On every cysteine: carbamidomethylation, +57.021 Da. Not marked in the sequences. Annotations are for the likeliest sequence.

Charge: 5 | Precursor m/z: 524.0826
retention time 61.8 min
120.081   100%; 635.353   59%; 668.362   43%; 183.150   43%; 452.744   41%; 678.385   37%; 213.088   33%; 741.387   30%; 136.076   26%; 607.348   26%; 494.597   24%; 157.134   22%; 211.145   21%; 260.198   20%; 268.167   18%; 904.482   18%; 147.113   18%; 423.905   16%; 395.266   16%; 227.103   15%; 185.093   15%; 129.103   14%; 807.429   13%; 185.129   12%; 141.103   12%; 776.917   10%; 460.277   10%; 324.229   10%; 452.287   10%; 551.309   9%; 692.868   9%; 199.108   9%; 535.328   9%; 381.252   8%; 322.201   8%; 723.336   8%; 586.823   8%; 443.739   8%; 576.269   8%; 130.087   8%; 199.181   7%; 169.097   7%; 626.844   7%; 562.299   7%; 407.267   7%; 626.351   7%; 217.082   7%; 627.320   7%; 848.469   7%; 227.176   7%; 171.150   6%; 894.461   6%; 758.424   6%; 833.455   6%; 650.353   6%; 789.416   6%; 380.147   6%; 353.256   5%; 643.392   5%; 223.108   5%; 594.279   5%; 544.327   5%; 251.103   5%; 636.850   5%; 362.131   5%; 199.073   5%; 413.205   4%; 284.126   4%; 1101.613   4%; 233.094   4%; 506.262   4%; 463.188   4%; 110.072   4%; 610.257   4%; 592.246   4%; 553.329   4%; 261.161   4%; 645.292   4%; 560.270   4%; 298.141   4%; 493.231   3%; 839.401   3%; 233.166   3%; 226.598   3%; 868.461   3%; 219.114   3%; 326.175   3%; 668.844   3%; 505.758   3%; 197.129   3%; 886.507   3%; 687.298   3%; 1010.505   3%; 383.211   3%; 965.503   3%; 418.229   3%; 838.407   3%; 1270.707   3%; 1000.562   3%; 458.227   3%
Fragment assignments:
mz,ion
147.113,y(1) +K
260.198,y(2) +L
407.267,y(3) +F
544.327,y(4) +H
643.392,y(5) +V
322.201,y(5)^2
758.424,y(6) +D
1000.562,y(8) +NK
1101.613,y(9) +T
551.309,y(9)^2
586.823,y(10)^2 +A
635.353,y(11)^2 +P
423.905,y(11)^3
692.868,y(12)^2 +D
741.387,y(13)^2 +P
494.597,y(13)^3
776.917,y(14)^2 +A
833.455,y(15)^2 +L
251.103,b(2) +YS
380.147,b(3) +E
493.231,b(4) +I
594.279,b(5) +T
838.407,b(7) +FP
129.103,y(1)-H2O
130.087,y(1)-NH3
626.351,y(11)-H2O^2
626.844,y(11)-NH3^2
233.094,b(2)-H2O
576.269,b(5)-H2O
723.336,b(6)-H2O
223.108,a(2)
141.103,int. AP-CO
157.134,int. LA-CO
169.097,int. AP
183.150,int. PI-CO
185.093,int. PD-CO
185.129,int. LA
199.073,int. SE-H2O
199.181,int. IL-CO
211.145,int. PI
213.088,int. PD
217.082,int. SE
227.176,int. IL
233.166,int. FL-CO
261.161,int. FL
284.126,int. APD
324.229,int. PIL
395.266,int. PILA
607.348,int. PILAPD
110.072,immonium H
120.081,immonium F
136.076,immonium Y
Call: YSEITFPILAPDPATNKDVHFLK - almost certain, 99%
Modifications: none
Molecular formula: C123H186N28O35
Precursor error: +5.0 ppm
Intensity explained: 65%
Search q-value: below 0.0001
Order taken from the database: Y1-S2, F6-P7, N16-K17

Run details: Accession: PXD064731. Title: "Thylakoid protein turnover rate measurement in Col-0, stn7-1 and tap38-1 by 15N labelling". This sample is of Arabidopsis thaliana origin. Recorded for this sample: strain: Col-0; genotype: wild type; treatment: 15N metabolic labelling. The protease used was trypsin. Instrument: Orbitrap Exploris 240, HCD.